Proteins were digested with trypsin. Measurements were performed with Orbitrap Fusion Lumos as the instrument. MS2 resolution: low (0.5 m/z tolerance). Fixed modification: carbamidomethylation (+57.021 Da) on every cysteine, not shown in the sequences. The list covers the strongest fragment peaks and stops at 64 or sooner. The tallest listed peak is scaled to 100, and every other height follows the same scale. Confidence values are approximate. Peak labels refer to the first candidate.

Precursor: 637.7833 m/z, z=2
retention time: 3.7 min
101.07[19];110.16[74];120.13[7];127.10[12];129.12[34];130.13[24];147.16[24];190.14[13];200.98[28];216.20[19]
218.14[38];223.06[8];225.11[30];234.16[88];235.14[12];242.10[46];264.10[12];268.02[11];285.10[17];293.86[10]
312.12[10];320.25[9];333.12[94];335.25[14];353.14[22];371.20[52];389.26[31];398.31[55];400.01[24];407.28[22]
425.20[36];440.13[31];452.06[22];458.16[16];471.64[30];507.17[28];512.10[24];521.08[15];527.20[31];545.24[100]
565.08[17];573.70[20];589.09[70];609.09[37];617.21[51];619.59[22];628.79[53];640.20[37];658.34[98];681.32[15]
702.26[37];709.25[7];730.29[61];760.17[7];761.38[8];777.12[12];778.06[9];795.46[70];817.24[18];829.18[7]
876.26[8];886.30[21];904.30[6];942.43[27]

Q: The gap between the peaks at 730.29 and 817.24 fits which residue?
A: The gap equals 86.95 and corresponds to serine (S), which has a residue mass of 87.03.

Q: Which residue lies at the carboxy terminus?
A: Lysine, i.e. K.

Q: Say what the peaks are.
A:
imm(H): 110.16
imm(F): 120.13
y1-18: 129.12
y1: 147.16
a2: 190.14
y2-18: 216.20
b2: 218.14
y2: 234.16
b3: 333.12
y3-18: 353.14
y3: 371.20
y7^2: 398.31
a4: 452.06
y4: 458.16
y8^2: 471.64
y5: 545.24
b5: 617.21
p-18^2: 628.79
y6: 658.34
b6: 730.29
y7: 795.46
b7: 817.24
a8: 876.26
b8-18: 886.30
b8: 904.30
y8: 942.43

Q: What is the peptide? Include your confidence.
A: GCDFHISSHSK [99%]